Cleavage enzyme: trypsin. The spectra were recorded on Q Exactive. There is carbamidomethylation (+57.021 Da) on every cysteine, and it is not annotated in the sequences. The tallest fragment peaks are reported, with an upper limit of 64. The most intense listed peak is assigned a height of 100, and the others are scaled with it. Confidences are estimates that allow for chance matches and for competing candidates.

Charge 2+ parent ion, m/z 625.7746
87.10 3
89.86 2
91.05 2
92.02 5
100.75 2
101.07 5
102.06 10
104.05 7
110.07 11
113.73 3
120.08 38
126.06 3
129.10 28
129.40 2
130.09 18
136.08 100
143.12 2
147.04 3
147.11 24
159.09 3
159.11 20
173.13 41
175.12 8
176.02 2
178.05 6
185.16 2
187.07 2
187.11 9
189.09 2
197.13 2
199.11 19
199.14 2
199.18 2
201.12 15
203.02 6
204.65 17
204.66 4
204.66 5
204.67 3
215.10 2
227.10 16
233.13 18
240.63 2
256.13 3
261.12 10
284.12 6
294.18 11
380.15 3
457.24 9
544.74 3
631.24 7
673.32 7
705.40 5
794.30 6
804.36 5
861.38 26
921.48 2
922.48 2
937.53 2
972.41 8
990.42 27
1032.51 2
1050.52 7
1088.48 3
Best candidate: YPEGMTDYFK
Estimated confidence: 99%
Mods: none | Matched intensity: 64% | Cleavages seen: 7 of 9 | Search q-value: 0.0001 | Measured neutral mass: 1249.535 Da | Stretches of unproven order: Y1-P2, T6-D7
Marked peaks:
87.10 3 n/a
89.86 2 n/a
91.05 2 n/a
92.02 5 n/a
100.75 2 n/a
101.07 5 n/a
102.06 10 imm E
104.05 7 imm M
110.07 11 n/a
113.73 3 n/a
120.08 38 imm F
126.06 3 n/a
129.10 28 y1-H2O
129.40 2 n/a
130.09 18 y1-NH3
136.08 100 imm Y
143.12 2 n/a
147.04 3 n/a
147.11 24 y1
159.09 3 n/a
159.11 20 n/a
173.13 41 n/a
175.12 8 n/a
176.02 2 n/a
178.05 6 n/a
185.16 2 n/a
187.07 2 internal-EG
187.11 9 n/a
189.09 2 n/a
197.13 2 n/a
199.11 19 internal-PE-CO
199.14 2 n/a
199.18 2 n/a
201.12 15 n/a
203.02 6 n/a
204.65 17 n/a
204.66 4 n/a
204.66 5 n/a
204.67 3 n/a
215.10 2 n/a
227.10 16 internal-PE
233.13 18 a2
240.63 2 n/a
256.13 3 n/a
261.12 10 b2
284.12 6 internal-PEG
294.18 11 y2
380.15 3 internal-TDY
457.24 9 y3
544.74 3 n/a
631.24 7 internal-PEGMTD
673.32 7 y5
705.40 5 n/a
794.30 6 b7
804.36 5 y6
861.38 26 y7
921.48 2 n/a
922.48 2 n/a
937.53 2 n/a
972.41 8 y8-H2O
990.42 27 y8
1032.51 2 n/a
1050.52 7 n/a
1088.48 3 n/a